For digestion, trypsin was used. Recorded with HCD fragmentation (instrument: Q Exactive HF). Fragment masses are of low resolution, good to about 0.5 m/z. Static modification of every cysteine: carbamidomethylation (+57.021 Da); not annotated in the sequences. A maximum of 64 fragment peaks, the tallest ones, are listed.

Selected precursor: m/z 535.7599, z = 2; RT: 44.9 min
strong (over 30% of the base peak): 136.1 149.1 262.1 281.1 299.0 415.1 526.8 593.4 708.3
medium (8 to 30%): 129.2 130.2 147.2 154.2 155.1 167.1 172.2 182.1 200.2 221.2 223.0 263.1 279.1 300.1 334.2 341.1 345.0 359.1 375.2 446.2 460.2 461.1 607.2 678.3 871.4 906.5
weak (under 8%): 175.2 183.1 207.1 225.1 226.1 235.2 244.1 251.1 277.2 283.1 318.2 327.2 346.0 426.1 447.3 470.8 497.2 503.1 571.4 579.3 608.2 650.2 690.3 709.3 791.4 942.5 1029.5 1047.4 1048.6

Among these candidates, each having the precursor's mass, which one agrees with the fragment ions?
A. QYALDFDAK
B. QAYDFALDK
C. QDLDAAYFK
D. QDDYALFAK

B, i.e. QAYDFALDK. How many b and y ions does each candidate match? 3 for A, 9 for B, 4 for C and 5 for D.

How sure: very strong
Peak identities:
imm(Y): 136.1
y1: 147.2
a2: 172.2
b2-18: 182.1
b2: 200.2
y2-18: 244.1
y2: 262.1
y3: 375.2
y4: 446.2
y4 iso1: 447.3
b4-18: 460.2
precursor-18^2+: 526.8
y5: 593.4
b5-18: 607.2
b6-18: 678.3
y6-18: 690.3
y6: 708.3
y6 iso1: 709.3
b7-18: 791.4
y7: 871.4
b8-18: 906.5
y8: 942.5